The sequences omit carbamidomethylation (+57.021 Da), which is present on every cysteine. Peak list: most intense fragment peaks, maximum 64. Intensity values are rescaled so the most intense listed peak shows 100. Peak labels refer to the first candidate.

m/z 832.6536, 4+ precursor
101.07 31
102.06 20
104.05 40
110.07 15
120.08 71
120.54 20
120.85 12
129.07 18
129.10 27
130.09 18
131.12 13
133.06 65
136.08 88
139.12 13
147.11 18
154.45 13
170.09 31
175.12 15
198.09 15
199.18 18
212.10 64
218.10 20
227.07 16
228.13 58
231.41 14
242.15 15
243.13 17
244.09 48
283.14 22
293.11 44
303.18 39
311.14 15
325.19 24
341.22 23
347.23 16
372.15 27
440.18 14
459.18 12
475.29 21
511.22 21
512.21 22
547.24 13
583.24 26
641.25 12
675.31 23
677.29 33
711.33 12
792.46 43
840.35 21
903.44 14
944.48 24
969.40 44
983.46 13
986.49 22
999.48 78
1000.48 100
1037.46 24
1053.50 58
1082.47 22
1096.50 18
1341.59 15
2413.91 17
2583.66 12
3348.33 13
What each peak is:
y1 +K	147.11
y3 +SL	347.23
y4 +Q	475.29
y7 +GFI	792.46
y16^2	944.48
b2 +DQ	244.09
b3 +Q	372.15
b4 +S	459.18
b6 +AF	677.29
b7 +Y	840.35
b8 +E	969.40
b9 +I	1082.47
y1-H2O	129.10
y1-NH3	130.09
b2-NH3	227.07
b5-H2O	512.21
internal PNL	325.19
internal ILN	341.22
internal FYE	440.18
internal AFYE	511.22
immonium Q	101.07
immonium E	102.06
immonium M	104.05
immonium F	120.08
immonium Y	136.08
Candidates, best first:
* DQQSAFYEILNMPNLNEEQRN(deam)GFIQSLK, 70%
* DQQSAFYEILNMPN(deam)LNEEQRNGFIQSLK, 5%
* DQQSAFYEILNMPNLN(deam)EEQRNGFIQSLK, 5%
From protein: Immunoglobulin G-binding protein A (spa, P38507)
Residues: 103-130
Taxon: Staphylococcus aureus

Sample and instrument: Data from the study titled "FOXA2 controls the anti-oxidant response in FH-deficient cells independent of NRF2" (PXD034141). Organism(s): Mus musculus. Conditions of this sample: strain: Fh1-/- clone 1 cell line; material: cells; genotype: Fh1 knockout; time: 48 hours culture; extract: RIME immunoprecipitation, on-bead tryptic digest. The digest was prepared with trypsin. Mass spectrometer Q Exactive HF, fragmentation HCD.